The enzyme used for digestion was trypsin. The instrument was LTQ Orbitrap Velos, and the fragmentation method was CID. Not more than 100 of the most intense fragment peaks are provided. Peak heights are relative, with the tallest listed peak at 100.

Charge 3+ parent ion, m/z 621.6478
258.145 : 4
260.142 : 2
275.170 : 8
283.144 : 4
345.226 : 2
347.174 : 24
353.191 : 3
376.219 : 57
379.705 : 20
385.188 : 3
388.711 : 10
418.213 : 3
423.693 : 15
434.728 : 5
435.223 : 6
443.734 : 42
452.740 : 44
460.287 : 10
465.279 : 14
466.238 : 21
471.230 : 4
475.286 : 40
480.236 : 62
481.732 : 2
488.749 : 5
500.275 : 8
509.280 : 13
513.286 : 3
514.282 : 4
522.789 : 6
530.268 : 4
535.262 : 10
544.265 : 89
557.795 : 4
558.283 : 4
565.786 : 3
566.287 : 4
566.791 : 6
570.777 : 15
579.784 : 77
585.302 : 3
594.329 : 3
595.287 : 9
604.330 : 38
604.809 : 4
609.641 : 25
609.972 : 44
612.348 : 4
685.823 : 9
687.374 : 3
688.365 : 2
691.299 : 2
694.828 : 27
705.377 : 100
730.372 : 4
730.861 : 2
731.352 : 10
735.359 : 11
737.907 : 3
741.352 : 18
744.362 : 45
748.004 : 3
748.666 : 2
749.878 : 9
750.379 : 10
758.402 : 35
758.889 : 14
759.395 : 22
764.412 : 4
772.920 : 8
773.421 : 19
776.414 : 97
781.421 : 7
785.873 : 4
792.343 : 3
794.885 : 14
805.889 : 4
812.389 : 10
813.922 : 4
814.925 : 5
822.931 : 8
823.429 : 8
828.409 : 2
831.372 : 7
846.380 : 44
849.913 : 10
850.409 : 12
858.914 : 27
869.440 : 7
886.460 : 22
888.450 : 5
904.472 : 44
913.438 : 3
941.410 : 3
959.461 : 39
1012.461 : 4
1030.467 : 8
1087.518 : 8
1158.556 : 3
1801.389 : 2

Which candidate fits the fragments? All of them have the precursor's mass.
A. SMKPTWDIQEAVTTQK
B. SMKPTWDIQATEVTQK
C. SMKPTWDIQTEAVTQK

B - SMKPTWDIQATEVTQK.

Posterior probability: 0.99
Ion assignments: [(258.145, "y2-NH3"), (260.142, "int. MK"), (275.170, "y2"), (347.174, "b3"), (353.191, "y6 2+"), (376.219, "y3"), (379.705, "y7-H2O 2+"), (385.188, "int. PTW"), (388.711, "y7 2+"), (423.693, "b7 2+"), (443.734, "y8-H2O 2+"), (452.740, "y8 2+"), (471.230, "b8-H2O 2+"), (475.286, "y4"), (480.236, "b8 2+"), (500.275, "y9-H2O 2+"), (509.280, "y9 2+"), (535.262, "b9-H2O 2+"), (544.265, "b9 2+"), (557.795, "y10-H2O 2+"), (558.283, "y10-NH3 2+"), (566.791, "y10 2+"), (570.777, "b10-H2O 2+"), (579.784, "b10 2+"), (604.330, "y5"), (685.823, "b12-H2O 2+"), (694.828, "b12 2+"), (705.377, "y6"), (731.352, "b6"), (735.359, "b13-H2O 2+"), (741.352, "int. PTWDIQ"), (744.362, "b13 2+"), (749.878, "y13-H2O 2+"), (750.379, "y13-H2O 2+ iso1"), (758.402, "y7-H2O"), (758.889, "y13 2+"), (759.395, "y13 2+ iso1"), (776.414, "y7"), (785.873, "b14-H2O 2+"), (794.885, "b14 2+"), (813.922, "y14-H2O 2+"), (822.931, "y14 2+"), (823.429, "y14 2+ iso1"), (846.380, "b7"), (849.913, "b15-H2O 2+"), (850.409, "b15-NH3 2+"), (858.914, "b15 2+"), (886.460, "y8-H2O"), (888.450, "y15 2+"), (904.472, "y8"), (959.461, "b8"), (1087.518, "b9"), (1158.556, "b10")]